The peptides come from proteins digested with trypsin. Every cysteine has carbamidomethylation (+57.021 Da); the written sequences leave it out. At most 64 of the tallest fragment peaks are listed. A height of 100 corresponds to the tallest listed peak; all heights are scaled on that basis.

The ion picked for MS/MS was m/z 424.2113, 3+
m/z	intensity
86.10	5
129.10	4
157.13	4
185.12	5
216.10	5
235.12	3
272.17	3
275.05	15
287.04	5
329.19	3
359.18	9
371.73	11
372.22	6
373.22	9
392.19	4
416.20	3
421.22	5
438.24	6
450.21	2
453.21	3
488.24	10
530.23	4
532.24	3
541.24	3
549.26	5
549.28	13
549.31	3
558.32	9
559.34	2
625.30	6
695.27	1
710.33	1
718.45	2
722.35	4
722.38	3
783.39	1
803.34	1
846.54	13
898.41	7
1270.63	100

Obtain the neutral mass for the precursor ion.
With 1.00728 as the proton mass, (m/z − 1.00728) × 3 = 1269.612 Da.

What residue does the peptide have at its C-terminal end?
Arginine (R)

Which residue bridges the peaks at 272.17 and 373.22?
A gap of 101.05 fits threonine (T), residue mass 101.05.

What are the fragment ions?
y2 (272.17); y3 (373.22); y4 (488.24); y5 (625.30); y6 (722.35); b3 (421.22); b4 (549.28); b6 (783.39); b6^2 (392.19); b7 (898.41); y9-NH3^2 (549.26); precursor (1270.63)

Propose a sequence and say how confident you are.
RTYQPHN(+0.98)TPR
How sure: 0.99